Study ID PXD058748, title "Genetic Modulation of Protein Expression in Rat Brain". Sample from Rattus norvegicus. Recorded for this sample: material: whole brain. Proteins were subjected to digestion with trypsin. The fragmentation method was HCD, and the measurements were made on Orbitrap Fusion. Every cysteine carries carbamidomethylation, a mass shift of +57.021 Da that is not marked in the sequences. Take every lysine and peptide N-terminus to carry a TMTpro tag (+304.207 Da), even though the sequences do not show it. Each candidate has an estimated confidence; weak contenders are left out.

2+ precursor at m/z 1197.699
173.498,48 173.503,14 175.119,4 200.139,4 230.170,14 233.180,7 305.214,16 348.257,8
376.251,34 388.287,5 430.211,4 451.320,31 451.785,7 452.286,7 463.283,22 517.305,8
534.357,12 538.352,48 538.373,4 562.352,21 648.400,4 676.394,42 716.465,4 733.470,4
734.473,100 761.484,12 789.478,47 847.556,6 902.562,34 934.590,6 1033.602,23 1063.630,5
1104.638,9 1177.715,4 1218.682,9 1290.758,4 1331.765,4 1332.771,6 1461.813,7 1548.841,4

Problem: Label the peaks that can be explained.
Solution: 451.320: y1 | 538.352: y2 | 734.473: y4 | 847.556: y5 | 934.590: y6 | 1063.630: y7 | 1290.758: y9 | 376.251: b1 | 463.283: b2 | 562.352: b3 | 676.394: b4 | 789.478: b5 | 902.562: b6 | 1033.602: b7 | 1104.638: b8 | 1218.682: b9 | 1331.765: b10 | 716.465: y4-H2O | 348.257: a1 | 534.357: a3 | 648.400: a4 | 761.484: a5 | 430.211: internal LMAN | 305.214: cleaved tag | 1332.771: b10 iso1

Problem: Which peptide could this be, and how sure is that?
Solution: ASVNLLMANLESLPVSK (prob. 99%)

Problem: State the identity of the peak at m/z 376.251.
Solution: The signal at m/z 376.251 corresponds to b1, namely the first residue (A), charge 1+.